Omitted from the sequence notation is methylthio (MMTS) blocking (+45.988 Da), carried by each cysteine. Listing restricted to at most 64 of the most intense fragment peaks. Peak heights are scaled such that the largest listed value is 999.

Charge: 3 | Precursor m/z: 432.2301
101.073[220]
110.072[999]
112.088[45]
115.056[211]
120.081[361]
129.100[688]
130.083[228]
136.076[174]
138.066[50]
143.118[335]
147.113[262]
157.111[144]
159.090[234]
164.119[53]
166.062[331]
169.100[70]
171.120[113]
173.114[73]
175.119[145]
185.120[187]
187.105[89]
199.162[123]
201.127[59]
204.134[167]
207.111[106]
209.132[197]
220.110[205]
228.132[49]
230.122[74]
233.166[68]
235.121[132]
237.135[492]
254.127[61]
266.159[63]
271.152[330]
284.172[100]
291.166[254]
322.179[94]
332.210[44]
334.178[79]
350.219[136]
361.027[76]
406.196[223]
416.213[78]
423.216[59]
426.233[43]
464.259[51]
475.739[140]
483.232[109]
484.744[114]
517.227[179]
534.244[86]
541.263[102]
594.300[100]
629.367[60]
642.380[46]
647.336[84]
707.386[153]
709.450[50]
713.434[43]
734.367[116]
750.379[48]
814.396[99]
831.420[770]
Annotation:
110.072 → imm(H)
147.113 → y1
204.134 → y2
228.132 → b3
291.166 → y3
350.219 → internal LVH
406.196 → y4
416.213 → y8++
426.233 → internal PSLQ
464.259 → b5
475.739 → y9-H2O++
484.744 → y9++
517.227 → y5-NH3
541.263 → internal PSLQD
647.336 → y6
734.367 → y7
814.396 → y8-NH3
831.420 → y8
Match: GGLVHPSLQDSGK (confidence 99%)
Mods: none | Chemical formula: C55H91N17O19 | Precursor error: +0.6 ppm | Backbone bonds with an ion: 9 of 12 | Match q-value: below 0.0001 | Residues the ladder does not order: G1-L3, L8-Q9

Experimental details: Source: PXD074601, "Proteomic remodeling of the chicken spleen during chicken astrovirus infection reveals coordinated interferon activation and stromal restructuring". The biological source of the sample is Gallus gallus. Sample details: strain: specific-pathogen-free White Leghorn; material: spleen; time: 4 days post-infection. enzyme=trypsin. Measured on Q Exactive.